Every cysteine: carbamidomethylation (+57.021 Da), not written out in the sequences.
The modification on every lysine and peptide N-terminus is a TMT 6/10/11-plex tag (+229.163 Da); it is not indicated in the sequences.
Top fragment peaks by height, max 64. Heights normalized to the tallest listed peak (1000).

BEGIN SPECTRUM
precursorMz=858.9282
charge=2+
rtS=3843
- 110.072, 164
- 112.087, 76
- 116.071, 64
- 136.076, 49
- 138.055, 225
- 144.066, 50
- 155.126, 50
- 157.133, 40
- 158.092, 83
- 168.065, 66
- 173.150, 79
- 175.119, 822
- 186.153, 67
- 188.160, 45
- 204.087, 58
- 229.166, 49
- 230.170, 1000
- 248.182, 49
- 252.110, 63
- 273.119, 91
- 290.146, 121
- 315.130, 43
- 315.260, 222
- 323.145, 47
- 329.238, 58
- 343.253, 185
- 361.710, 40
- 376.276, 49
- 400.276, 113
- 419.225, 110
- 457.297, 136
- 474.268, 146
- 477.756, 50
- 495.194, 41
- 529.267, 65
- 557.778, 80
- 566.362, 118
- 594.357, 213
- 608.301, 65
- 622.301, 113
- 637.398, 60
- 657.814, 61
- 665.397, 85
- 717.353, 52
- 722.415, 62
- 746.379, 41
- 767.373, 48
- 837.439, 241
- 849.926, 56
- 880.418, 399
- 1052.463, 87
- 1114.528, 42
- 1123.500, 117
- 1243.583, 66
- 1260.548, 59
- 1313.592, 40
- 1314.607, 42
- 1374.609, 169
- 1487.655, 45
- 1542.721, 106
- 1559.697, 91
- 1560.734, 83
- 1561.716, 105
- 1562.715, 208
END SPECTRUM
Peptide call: IGGHAGDYGGEALDR
Confidence: 0.99
PTMs: only the fixed ones
Molecular formula: C70[13C]4H114N21[15N]O25
Theoretical neutral mass: 1715.8430 Da
Mass error: -0.7 ppm
Matched intensity: 75%
Cleavages seen: 14 of 14
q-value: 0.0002
Measured neutral mass: 1715.842 Da
Annotated peaks:
230.170,whole tag
175.119,y(1)
880.418,y(8)
837.439,b(7)
315.260,a(1)
594.357,b(4)
343.253,b(1)
1374.609,y(14)
110.072,imm(H)
474.268,y(4)
457.297,b(3)
290.146,y(2)
566.362,a(4)
1123.500,y(11)
400.276,b(2)
622.301,b(11)^2
419.225,b(7)^2
1542.721,b(14)
273.119,y(2)-NH3
1052.463,y(10)
665.397,b(5)
158.092,y(1)-NH3
557.778,b(10)^2
112.087,imm(R-NH3)
1243.583,b(11)
529.267,b(9)^2
252.110,GGH internal
722.415,b(6)
657.814,b(12)^2
637.398,a(5)
1260.548,y(12)
849.926,precursor-H2O^2
717.353,y(7)
136.076,imm(Y)
323.145,GGHA internal
315.130,GGEA internal

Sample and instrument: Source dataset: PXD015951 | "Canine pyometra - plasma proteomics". The sample derives from Canis lupus familiaris. The sample: material: blood plasma. The sample was digested using trypsin. The data come from Q Exactive Plus.